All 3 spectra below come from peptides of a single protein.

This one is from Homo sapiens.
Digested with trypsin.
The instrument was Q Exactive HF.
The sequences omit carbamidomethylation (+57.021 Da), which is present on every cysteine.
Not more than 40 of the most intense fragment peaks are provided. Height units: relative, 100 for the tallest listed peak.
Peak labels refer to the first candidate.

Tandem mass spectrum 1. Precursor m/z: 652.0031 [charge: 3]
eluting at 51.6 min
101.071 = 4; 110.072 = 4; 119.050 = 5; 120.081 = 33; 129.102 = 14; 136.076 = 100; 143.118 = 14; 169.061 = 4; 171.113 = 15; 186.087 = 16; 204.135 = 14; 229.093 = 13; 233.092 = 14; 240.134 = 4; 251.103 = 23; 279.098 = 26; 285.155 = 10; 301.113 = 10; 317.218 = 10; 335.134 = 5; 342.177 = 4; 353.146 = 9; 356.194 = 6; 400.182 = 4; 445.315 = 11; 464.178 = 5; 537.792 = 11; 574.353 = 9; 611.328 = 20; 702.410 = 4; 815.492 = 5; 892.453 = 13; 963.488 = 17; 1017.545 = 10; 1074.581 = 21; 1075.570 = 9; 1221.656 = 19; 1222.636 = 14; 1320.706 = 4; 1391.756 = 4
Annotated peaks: y2 at 204.135, y3 at 317.218, y4 at 445.315, y5 at 574.353, y6 at 702.410, y7 at 815.492, y9 at 1017.545, y10 at 1074.581, y10++ at 537.792, y11 at 1221.656, y11++ at 611.328, y12 at 1320.706, y13 at 1391.756, b2 at 279.098, b4 at 464.178, y1-H2O at 129.102, a2 at 251.103, int. VA-CO at 143.118, int. VA at 171.113, int. GQ at 186.087, int. GQV at 285.155, int. DGQ at 301.113, int. GQVA at 356.194, int. DGQV at 400.182, Imm-Q at 101.071, Imm-F at 120.081, Imm-Y at 136.076
Match: YDGQVAVFGSDLQEKLGK
Probability: 0.99

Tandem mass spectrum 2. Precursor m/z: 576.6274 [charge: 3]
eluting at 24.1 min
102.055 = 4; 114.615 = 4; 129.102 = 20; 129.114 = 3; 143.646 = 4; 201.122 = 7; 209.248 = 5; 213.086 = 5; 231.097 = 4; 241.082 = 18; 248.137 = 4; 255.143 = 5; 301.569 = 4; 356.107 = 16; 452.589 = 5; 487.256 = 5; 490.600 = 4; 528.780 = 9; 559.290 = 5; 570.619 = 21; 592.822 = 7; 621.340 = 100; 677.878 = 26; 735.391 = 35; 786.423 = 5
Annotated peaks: y4 at 487.256, y7 at 786.423, y9++ at 528.780, y10++ at 592.822, y11++ at 621.340, y12++ at 677.878, y13++ at 735.391, y13+++ at 490.600, y2-NH3 at 255.143, b2-H2O at 241.082, b3-H2O at 356.107, a1 at 102.055, a2 at 231.097, prec-H2O+++ at 570.619, Imm-R at 129.114
Match: EEDIGKNRAEVSQPR
Probability: 0.99

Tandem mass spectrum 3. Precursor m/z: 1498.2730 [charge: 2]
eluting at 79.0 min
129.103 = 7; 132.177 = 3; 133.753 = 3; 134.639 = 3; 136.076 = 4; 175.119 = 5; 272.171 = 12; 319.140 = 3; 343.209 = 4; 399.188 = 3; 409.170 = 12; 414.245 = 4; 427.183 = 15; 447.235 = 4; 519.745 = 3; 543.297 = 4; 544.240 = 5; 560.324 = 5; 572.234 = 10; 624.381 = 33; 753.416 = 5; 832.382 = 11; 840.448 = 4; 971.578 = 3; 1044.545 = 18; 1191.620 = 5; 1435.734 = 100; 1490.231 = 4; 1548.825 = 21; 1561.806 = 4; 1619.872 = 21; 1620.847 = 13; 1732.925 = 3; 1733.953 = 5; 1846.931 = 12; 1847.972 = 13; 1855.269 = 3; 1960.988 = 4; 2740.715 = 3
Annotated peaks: y1 at 175.119, y2 at 272.171, y3 at 343.209, y4 at 414.245, y6 at 624.381, y7 at 753.416, y8 at 840.448, y10 at 1044.545, y11 at 1191.620, y13 at 1435.734, y14 at 1548.825, y15 at 1619.872, y16 at 1732.925, b4 at 427.183, b7 at 832.382, b4-H2O at 409.170, b5-H2O at 572.234, a4 at 399.188, int. NGF at 319.140, int. KNGF at 447.235, Imm-Y at 136.076
Match: [-17.0265]-QLDSYKNGFLNLALPFFGFSEPLAAPR
Probability: 0.99

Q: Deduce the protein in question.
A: Ubiquitin-like modifier-activating enzyme 1 (UBA1, P22314).

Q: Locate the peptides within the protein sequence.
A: EEDIGKNRAEVSQPR (120-134), YDGQVAVFGSDLQEKLGK (451-468), QLDSYKNGFLNLALPFFGFSEPLAAPR (918-944).

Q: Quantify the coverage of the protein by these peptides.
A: The covered part amounts to 60 of 1058 residues (6%).